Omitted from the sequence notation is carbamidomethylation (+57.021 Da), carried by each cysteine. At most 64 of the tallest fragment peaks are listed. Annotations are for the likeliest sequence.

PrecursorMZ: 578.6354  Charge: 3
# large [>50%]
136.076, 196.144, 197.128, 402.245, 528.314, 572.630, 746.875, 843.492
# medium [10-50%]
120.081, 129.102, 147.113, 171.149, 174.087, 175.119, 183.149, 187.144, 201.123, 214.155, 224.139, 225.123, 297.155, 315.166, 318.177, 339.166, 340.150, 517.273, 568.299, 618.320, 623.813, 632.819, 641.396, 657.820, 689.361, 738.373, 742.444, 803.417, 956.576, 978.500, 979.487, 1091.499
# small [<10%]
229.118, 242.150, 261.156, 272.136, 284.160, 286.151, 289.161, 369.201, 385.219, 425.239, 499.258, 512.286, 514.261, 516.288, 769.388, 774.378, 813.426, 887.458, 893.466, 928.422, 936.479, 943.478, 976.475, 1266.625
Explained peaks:
mz,ion
175.119,y1 +R
289.161,y2 +N
402.245,y3 +L
517.273,y4 +N(deam)
618.320,y5 +T
979.487,y8 +PTY
568.299,y9++ +R
632.819,y10++ +E
689.361,y11++ +I
746.875,y12++ +D
803.417,y13++ +L
242.150,b2 +QL
272.136,y2-NH3
385.219,y3-NH3
623.813,y10-H2O++
224.139,b2-H2O
225.123,b2-NH3
339.166,b3-H2O
340.150,b3-NH3
738.373,b6-NH3
369.201,b6-H2O++
936.479,b8-NH3
657.820,b11-H2O++
214.155,a2
572.630,prec-H2O+++
201.123,internal LD-CO
229.118,internal LD
286.151,internal ER
514.261,internal DIER
136.076,imm. Y
Proposed sequence: QLDIERPTYTN(deam)LNR (99%)
Modified residues: deamidation on N11
Chemical formula: C74H120N22O26
Explained intensity: 53%
Backbone bonds with an ion: 11 of 13
Order not shown by the fragments: P7-Y9

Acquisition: Proteins were proteolysed with trypsin. The peptides were measured on Q Exactive HF.